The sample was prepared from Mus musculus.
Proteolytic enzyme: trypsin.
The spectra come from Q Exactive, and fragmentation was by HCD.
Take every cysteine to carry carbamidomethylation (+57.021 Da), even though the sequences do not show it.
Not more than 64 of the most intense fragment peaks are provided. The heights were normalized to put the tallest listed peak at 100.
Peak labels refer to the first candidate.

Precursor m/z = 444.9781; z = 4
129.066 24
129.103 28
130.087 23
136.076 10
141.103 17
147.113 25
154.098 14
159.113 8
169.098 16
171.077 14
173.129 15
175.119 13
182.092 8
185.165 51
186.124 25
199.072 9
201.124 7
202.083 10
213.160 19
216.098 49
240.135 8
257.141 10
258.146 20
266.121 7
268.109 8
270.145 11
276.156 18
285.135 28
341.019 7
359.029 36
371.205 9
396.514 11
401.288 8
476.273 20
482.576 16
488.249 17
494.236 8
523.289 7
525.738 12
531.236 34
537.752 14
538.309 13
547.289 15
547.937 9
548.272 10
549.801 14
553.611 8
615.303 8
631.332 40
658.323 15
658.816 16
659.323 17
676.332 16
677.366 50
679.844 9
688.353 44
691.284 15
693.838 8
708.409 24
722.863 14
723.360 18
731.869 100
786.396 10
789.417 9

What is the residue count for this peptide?
It contains 15 residues.

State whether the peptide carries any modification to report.
No, none to report.

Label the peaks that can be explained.
731.869,y12++
216.098,b2
688.353,y11++
631.332,y10++
129.103,y1-H2O
147.113,y1
130.087,y1-NH3
476.273,y4
258.146,y2-H2O
723.360,y12-NH3++
276.156,y2
488.249,y12+++
549.801,y9++
722.863,y12-H2O++
136.076,imm(Y)
679.844,y11-NH3++
199.072,b2-NH3

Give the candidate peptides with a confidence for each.
TNVSNYERLSHSIEK (99%)

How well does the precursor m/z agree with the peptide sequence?
Calc. m/z 444.9773, error +1.7 ppm.

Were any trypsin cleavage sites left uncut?
No cut occurred after R8, so the count is 1.

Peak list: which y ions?
y1, y2, y4, y9, y10, y11 and y12.

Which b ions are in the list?
b2.